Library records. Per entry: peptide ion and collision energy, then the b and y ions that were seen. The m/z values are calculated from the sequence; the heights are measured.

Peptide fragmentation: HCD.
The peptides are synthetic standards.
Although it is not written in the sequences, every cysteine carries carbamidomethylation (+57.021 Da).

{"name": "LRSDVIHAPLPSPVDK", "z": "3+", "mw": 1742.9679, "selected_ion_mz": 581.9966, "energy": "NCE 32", "productMz": [147.113, 181.108, 262.140, 321.676, 411.235, 426.745, 446.754, 458.261, 462.263, 472.251, 495.280, 530.793, 545.293, 551.822, 571.320, 642.346, 643.864, 684.404, 741.925, 755.430, 799.438, 821.463, 852.483, 892.500, 923.520, 1060.579, 1102.637], "rel": [5, 2, 12, 3, 100, 5, 45, 21, 2, 9, 6, 4, 3, 15, 17, 57, 8, 73, 2, 6, 4, 11, 51, 15, 11, 1, 3], "ion": ["y1", "y3++", "y2", "y6++", "b7++", "y8++", "b8++", "y4", "y9++", "b4", "b9++", "y10++", "y5", "b10++", "b5", "y6", "b12++", "b6", "b14++", "y7", "b15++", "b7", "y8", "b8", "y9", "y10", "b10"]}

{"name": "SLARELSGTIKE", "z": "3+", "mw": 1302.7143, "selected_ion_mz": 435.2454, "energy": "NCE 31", "productMz": [148.060, 201.123, 214.634, 245.647, 272.160, 276.155, 279.156, 335.698, 374.216, 379.214, 389.239, 428.262, 438.737, 490.287, 516.788, 547.309, 552.306, 557.304, 608.848, 634.341, 670.388, 757.420, 814.442, 876.467], "rel": [15, 31, 1, 2, 2, 61, 3, 2, 9, 2, 11, 4, 2, 6, 4, 17, 100, 32, 9, 19, 13, 5, 2, 4], "ion": ["y1", "b2", "b4++", "y4++", "b3", "y2", "b5++", "b6++", "y7++", "b7++", "y3", "b4", "y8++", "y4", "y9++", "y5", "y10++", "b5", "y11++", "y6", "b6", "b7", "b8", "y8"]}

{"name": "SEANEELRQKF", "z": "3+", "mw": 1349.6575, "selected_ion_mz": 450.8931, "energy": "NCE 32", "productMz": [166.086, 217.082, 294.181, 346.216, 410.737, 475.259, 532.280, 567.799, 578.341, 632.320, 691.425, 820.468, 949.510, 1063.553], "rel": [53, 100, 19, 13, 13, 19, 43, 57, 30, 11, 51, 58, 56, 8], "ion": ["y1", "b2", "y2", "y5++", "y6++", "y7++", "y8++", "y9++", "y4", "y10++", "y5", "y6", "y7", "y8"]}

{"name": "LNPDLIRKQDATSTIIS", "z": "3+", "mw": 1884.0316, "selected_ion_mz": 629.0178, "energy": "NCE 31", "productMz": [106.050, 219.134, 228.134, 325.187, 332.218, 440.214, 553.298, 597.336, 621.345, 632.854, 666.382, 683.378, 726.894, 777.418, 822.483, 829.460, 833.960, 890.502, 1078.637, 1193.664, 1264.701, 1553.828], "rel": [44, 75, 100, 2, 2, 9, 14, 3, 1, 9, 9, 6, 7, 73, 10, 18, 39, 3, 4, 3, 2, 3], "ion": ["y1", "y2", "b2", "b3", "y3", "b4", "b5", "b10++", "y6", "b11++", "b6", "b12++", "b13++", "b14++", "b7", "y15++", "b15++", "b16++", "b9", "b10", "b11", "b14"]}